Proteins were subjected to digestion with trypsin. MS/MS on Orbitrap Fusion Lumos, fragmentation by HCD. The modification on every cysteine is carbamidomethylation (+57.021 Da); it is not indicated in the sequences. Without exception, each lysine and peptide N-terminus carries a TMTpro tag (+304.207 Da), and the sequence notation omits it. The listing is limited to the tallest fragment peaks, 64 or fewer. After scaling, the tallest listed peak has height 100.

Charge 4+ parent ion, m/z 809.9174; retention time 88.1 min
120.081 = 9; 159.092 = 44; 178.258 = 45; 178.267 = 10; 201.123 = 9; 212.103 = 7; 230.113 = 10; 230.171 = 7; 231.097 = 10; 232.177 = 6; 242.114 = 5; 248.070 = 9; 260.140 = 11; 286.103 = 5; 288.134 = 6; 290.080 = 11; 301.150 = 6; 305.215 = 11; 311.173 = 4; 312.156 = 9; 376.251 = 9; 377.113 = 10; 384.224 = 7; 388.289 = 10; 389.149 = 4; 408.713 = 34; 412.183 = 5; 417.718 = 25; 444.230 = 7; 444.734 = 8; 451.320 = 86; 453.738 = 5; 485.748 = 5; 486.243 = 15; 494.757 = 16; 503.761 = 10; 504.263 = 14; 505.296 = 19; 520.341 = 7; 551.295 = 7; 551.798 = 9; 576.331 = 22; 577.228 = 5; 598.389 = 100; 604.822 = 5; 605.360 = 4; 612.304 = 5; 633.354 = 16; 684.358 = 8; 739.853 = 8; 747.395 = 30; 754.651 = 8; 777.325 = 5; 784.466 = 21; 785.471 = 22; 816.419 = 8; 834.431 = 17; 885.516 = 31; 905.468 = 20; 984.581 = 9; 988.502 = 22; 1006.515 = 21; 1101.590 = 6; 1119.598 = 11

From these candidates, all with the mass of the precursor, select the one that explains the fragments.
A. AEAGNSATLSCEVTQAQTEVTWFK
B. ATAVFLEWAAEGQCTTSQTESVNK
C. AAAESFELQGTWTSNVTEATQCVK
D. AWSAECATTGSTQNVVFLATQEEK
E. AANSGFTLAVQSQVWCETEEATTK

A, namely AEAGNSATLSCEVTQAQTEVTWFK.

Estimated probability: 99%
Assigned peaks: {"598.389": "y2", "451.320": "y1", "159.092": "imm W", "885.516": "y4", "747.395": "b5", "988.502": "b8-H2O", "576.331": "b3", "784.466": "y3", "1006.515": "b8", "905.468": "b7", "505.296": "b2", "834.431": "b6", "633.354": "b4", "305.215": "tag ion", "1119.598": "b9", "290.080": "int(CE)", "260.140": "int(TW-CO)", "231.097": "int(TE)", "377.113": "int(SCE)", "230.113": "int(TQ)", "120.081": "imm F", "984.581": "y5", "376.251": "b1", "248.070": "int(SC)", "201.123": "int(LS)", "816.419": "b6-H2O", "212.103": "int(TQ-H2O)", "384.224": "y3-NH3++", "301.150": "int(TQA)", "1101.590": "b9-H2O", "288.134": "int(TW)", "605.360": "a4", "389.149": "int(CEV)"}